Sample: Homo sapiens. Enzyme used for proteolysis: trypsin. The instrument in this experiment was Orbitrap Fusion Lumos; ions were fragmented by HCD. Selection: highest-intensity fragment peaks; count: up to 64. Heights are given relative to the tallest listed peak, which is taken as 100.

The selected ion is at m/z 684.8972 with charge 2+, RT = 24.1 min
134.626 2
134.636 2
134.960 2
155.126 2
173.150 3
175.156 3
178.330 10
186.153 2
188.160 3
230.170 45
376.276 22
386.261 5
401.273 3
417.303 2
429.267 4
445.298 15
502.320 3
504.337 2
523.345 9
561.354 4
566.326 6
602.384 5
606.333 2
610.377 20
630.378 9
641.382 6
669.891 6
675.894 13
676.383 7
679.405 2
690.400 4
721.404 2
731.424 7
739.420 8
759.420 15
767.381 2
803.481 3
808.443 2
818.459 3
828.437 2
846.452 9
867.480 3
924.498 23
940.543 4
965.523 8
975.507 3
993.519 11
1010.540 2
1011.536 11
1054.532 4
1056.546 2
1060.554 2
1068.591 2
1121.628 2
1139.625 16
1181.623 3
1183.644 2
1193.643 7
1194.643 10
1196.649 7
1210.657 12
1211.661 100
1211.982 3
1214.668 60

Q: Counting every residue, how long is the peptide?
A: 8 residues in total.

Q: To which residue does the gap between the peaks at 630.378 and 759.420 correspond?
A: The separation is 129.042, consistent with glutamate (E) at residue mass 129.043.

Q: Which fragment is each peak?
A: 230.170 [whole tag]; 376.276 [y1]; 417.303 [a2]; 445.298 [b2]; 502.320 [b3]; 523.345 [y2]; 602.384 [a4]; 610.377 [y3]; 630.378 [b4]; 641.382 [y7++]; 675.894 [prec-H2O++]; 676.383 [prec-NH3++]; 721.404 [y4-H2O]; 731.424 [a5]; 739.420 [y4]; 759.420 [b5]; 818.459 [a6]; 828.437 [b6-H2O]; 846.452 [b6]; 867.480 [y5]; 924.498 [y6]; 965.523 [a7]; 975.507 [b7-H2O]; 993.519 [b7]

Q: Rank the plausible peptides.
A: SK[TMT6plex]GQESFK[TMT6plex]
Posterior probability: 99%

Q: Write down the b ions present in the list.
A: b2, b3, b4, b5, b6 and b7.

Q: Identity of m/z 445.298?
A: Identity of m/z 445.298: b2 - the first 2 residues (SK), charge 1+.

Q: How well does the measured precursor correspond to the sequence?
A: We calculate m/z 684.8980, so the error is -1.2 ppm.

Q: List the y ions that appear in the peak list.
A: y1, y2, y3, y4, y5, y6 and y7.